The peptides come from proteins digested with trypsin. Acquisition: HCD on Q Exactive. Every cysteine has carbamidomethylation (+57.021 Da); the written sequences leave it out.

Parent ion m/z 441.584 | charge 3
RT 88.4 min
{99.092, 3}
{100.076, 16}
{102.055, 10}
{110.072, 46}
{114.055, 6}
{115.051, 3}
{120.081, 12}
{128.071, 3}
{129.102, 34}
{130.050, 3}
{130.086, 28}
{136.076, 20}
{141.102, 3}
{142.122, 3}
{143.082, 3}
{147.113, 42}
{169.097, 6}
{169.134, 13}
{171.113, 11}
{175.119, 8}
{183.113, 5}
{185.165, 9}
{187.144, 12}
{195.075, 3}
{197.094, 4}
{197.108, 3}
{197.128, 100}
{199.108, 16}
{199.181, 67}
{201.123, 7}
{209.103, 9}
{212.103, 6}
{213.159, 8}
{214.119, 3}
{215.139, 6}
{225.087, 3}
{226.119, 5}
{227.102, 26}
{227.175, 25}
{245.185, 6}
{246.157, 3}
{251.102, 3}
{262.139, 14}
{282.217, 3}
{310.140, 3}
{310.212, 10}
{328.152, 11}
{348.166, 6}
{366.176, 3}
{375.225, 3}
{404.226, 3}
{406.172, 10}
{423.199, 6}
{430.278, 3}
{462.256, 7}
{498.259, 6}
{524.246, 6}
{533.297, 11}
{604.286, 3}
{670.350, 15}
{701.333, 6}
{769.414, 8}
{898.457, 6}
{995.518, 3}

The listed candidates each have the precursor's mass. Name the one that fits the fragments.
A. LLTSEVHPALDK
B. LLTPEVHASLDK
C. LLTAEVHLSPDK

B, that is, LLTPEVHASLDK. Ion matches (b and y): 6 for A, 11 for B and 5 for C.

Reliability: 0.99
Explained peaks: 199.181 [a2], 110.072 [immonium H], 147.113 [y1], 129.102 [y1-H2O], 130.086 [y1-NH3], 227.175 [b2], 670.350 [y6], 262.139 [y2], 328.152 [internal TPE], 533.297 [y5], 310.212 [b3-H2O], 102.055 [immonium E], 769.414 [y7], 462.256 [y4], 898.457 [y8], 348.166 [internal EVH-H2O], 498.259 [y9++], 995.518 [y9], 310.140 [internal TPE-H2O], 375.225 [y3], 366.176 [internal EVH]